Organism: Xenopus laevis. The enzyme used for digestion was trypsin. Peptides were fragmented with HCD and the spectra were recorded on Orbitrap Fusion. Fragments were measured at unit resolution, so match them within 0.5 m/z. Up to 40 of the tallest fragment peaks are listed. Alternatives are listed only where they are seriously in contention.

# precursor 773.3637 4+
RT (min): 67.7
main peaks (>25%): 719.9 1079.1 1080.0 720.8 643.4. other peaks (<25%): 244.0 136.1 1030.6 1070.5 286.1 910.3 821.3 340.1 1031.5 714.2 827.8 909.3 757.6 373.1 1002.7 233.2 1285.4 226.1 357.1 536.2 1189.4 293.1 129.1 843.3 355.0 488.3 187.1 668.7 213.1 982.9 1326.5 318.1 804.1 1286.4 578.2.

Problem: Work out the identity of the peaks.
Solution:
y3 318.1
y5 488.3
y8 843.3
y11 1189.4
y12 1326.5
y15(2+) 827.8
y16(2+) 909.3
y18(3+) 668.7
y19(2+) 1030.6
y20(2+) 1079.1
y20(3+) 719.9
y21(3+) 757.6
b2 187.1
b3 286.1
b5 578.2
b7 821.3
y1-H2O 129.1
y2-NH3 244.0
Imm-Y 136.1

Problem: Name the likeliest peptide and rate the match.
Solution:
* ADVYENEIPGGQYTNLHFQAHSMGLGNK, probability 99%

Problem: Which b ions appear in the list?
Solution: b2, b3, b5 and b7.

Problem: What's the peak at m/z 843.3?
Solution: The peak at m/z 843.3 is the ion y8, which here means the last 8 residues (HSMGLGNK), charge 1+.

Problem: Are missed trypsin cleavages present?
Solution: There are none.